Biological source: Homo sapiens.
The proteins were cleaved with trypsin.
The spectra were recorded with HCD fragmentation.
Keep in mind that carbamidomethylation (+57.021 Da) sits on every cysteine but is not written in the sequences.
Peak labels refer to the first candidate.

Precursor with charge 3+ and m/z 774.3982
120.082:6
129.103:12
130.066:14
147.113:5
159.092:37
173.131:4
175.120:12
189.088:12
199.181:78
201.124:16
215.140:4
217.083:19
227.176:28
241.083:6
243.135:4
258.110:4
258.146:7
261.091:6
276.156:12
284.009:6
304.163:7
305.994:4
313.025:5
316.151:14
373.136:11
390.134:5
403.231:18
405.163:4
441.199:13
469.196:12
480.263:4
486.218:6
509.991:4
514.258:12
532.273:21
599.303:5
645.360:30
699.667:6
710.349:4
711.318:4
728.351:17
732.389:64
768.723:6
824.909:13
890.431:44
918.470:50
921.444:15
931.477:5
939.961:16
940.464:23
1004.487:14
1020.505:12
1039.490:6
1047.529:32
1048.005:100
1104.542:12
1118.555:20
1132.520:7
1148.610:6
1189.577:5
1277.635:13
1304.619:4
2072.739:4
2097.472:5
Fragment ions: 129.103 y1-H2O, 130.066 y2-NH3^2, 147.113 y1, 173.131 int. LS-CO, 189.088 int. SE-CO, 199.181 a2, 201.124 int. LS, 215.140 int. EL-CO, 217.083 int. SE, 227.176 b2, 243.135 int. EL, 258.146 y2-H2O, 261.091 int. ME, 276.156 y2, 316.151 int. SEV, 390.134 int. MEE, 768.723 p-NH3^3, 824.909 y13^2, 890.431 y14^2, 921.444 y7, 939.961 y15^2, 940.464 y15^2 M+1, 1004.487 y16^2, 1020.505 y8, 1039.490 y17-NH3^2, 1048.005 y17^2, 1104.542 y18^2, 1148.610 y9, 1277.635 y10
Sequences that fit:
  LLSEVMEELEKVKQEMEEK: 99%
Mods: none | Elemental formula: C99H169N23O36S2 | Calculated mass: 2320.1542 Da | Mass error: +8.0 ppm | Explained intensity: 53% | Protein match: Intraflagellar transport protein 57 homolog (IFT57, Q9NWB7) | Position in protein: 345-363 | Measured neutral mass: 2320.173 Da
Probable second peptide in the scan: QEDILESTTDAAEWSLEVER/3 at m/z 774.37, with 175.120 y1, 258.110 b2, 304.163 y2, 373.136 b3, 403.231 y3, 486.218 b4, 532.273 y4, 599.303 b5, 645.360 y5, 728.351 b6, 732.389 y6, 918.470 y7, 1118.555 y9, 1304.619 y11